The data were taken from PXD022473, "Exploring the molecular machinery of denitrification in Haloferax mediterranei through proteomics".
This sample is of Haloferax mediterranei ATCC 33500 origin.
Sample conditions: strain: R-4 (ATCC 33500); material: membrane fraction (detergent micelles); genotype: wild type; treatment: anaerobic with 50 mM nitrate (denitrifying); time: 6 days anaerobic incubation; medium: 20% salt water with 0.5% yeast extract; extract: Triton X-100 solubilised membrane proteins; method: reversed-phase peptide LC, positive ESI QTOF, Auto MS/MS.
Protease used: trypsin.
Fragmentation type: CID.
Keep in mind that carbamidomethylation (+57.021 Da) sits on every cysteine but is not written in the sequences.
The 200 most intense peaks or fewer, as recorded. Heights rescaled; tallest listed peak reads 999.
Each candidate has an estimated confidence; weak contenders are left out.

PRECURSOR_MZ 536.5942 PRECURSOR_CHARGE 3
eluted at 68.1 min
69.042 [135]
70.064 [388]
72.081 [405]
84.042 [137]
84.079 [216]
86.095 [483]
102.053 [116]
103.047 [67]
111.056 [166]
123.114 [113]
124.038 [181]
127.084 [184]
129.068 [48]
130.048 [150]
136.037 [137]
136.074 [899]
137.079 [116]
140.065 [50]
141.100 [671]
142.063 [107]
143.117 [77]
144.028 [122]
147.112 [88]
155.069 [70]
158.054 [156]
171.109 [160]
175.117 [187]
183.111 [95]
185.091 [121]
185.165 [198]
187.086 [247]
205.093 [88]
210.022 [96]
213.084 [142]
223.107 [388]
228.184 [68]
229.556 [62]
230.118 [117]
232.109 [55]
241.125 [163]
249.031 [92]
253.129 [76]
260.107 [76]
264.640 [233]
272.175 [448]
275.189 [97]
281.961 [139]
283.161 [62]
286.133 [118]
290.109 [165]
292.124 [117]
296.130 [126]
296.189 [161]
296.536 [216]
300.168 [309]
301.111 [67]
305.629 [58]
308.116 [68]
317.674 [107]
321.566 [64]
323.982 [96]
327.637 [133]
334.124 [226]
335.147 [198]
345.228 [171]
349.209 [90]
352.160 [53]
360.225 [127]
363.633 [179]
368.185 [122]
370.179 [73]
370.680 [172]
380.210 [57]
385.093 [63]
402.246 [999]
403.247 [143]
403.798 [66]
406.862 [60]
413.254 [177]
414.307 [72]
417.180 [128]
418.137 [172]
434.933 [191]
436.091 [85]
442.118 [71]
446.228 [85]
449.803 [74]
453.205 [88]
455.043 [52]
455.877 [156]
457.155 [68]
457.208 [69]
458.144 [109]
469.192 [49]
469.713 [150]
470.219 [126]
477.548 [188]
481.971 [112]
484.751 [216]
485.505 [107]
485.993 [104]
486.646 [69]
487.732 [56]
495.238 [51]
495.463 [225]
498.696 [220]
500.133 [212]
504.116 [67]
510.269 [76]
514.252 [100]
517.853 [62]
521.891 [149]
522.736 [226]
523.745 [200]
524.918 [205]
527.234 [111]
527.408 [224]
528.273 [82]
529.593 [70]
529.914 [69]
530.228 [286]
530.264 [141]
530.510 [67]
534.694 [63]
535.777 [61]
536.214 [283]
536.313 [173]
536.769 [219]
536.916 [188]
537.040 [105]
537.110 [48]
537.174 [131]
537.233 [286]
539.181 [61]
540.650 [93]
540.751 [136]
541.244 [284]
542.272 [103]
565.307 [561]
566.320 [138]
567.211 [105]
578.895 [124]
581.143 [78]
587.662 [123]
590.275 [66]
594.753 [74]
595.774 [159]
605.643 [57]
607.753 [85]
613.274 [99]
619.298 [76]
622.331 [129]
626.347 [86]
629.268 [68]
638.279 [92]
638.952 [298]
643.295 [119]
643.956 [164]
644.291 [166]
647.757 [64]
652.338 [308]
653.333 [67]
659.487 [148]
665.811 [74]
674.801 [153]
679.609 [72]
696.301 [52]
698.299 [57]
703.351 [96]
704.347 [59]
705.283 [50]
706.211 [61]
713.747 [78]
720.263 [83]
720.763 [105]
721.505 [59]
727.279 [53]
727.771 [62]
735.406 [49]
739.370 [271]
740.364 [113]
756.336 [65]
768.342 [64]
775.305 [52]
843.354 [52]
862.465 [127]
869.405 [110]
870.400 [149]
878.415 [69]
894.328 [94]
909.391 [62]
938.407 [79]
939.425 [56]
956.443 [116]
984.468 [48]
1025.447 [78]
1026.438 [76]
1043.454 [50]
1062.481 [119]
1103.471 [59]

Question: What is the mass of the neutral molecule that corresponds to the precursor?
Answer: Neutral mass: 1606.761 Da; formula: (m/z − 1.00728) × 3.

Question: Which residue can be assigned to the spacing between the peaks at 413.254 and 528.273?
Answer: Measured gap 115.019 versus residue mass 115.027: a match to aspartate (D).

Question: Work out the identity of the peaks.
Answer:
* 70.064 = imm. P
* 72.081 = imm. V
* 86.095 = imm. L/I
* 102.053 = imm. E
* 136.074 = imm. Y
* 137.079 = imm. Y 13C
* 175.117 = y1
* 272.175 = a2
* 283.161 = y5^2+
* 300.168 = b2
* 317.674 = y6-18^2+
* 345.228 = y3
* 402.246 = y4
* 403.247 = y4 13C
* 413.254 = b3
* 457.155 = internal DPDE
* 510.269 = b4-18
* 528.273 = b4
* 540.751 = y10^2+
* 565.307 = y5
* 652.338 = y6
* 739.370 = y7
* 740.364 = b6
* 869.405 = b7
* 938.407 = b8-18
* 956.443 = b8
* 1025.447 = b9-18
* 1043.454 = b9
* 1062.481 = y10-18

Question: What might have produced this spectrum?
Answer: LWIDPDESSYGAVR (confidence 99%)

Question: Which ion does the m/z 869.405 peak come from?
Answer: The peak at m/z 869.405 is assigned to b7, which represents the first 7 residues (LWIDPDE), charge 1+.